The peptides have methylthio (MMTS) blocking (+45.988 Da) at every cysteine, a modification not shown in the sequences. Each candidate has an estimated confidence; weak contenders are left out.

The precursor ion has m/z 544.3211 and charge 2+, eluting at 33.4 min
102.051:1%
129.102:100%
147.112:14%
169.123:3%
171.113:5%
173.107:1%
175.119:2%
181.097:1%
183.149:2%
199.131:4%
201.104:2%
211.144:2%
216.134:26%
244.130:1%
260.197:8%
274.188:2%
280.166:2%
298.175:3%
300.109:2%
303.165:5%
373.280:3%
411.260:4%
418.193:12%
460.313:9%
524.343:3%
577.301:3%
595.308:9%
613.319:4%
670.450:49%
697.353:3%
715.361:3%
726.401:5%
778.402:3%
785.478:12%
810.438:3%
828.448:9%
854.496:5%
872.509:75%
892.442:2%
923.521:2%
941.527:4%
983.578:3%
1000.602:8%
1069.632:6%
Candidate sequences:
1. SKSDPISLLK (99%)
Modifications: none | Elemental formula: C48H86N12O16 | Calculated monoisotopic mass: 1086.6285 Da | Mass error: -0.8 ppm | Explained intensity: 86% | Bond coverage: 8 of 9 | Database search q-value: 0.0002
Marked peaks: y1-H2O = 129.102, y1 = 147.112, int. PI-CO = 183.149, int. PI = 211.144, b2 = 216.134, y2 = 260.197, int. PIS-H2O = 280.166, int. PIS = 298.175, b3 = 303.165, y3 = 373.280, int. PISL = 411.260, b4 = 418.193, y4 = 460.313, int. PISLL = 524.343, y6 = 670.450, b7-H2O = 697.353, b7 = 715.361, y7 = 785.478, b8-H2O = 810.438, b8 = 828.448, y8-H2O = 854.496, y8 = 872.509, b9-H2O = 923.521, b9 = 941.527, y9-NH3 = 983.578, y9 = 1000.602

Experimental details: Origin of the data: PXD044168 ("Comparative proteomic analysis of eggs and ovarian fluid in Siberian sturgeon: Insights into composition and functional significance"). Species sampled: Acipenser baerii. The digestion used trypsin. Data acquired on Orbitrap Exploris 480.